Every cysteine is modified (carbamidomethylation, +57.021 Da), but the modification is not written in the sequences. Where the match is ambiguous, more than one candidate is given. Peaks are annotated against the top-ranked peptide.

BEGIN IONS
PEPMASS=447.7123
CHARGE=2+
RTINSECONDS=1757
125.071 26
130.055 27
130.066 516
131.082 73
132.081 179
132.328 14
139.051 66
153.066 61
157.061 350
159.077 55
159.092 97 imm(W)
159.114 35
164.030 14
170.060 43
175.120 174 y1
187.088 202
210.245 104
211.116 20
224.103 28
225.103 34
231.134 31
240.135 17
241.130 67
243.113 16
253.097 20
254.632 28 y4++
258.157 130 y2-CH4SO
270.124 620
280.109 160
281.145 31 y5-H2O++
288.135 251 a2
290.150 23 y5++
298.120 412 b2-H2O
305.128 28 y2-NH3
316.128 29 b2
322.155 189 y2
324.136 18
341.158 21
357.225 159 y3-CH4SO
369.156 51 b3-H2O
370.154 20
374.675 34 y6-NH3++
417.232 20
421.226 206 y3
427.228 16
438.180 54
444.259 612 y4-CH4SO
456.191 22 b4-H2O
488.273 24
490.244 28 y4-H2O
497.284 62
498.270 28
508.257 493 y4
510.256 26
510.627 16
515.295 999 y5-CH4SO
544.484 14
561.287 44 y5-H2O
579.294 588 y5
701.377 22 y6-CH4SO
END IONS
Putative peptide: EWASVM[+15.9949]R
Confidence: almost certain
Elemental formula: C38H59N11O12S; Calculated monoisotopic mass: 893.4065 Da; Precursor mass error: +3.9 ppm; Intensity explained: 60%; Backbone bonds with an ion: 5 of 6; Protein match: Insulin-induced gene 1 protein (INSIG1, O15503); Observed mass: 893.410 Da

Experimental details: Biological source: Homo sapiens. Digested with trypsin. Fragment spectra were generated by HCD and measured on LTQ Orbitrap.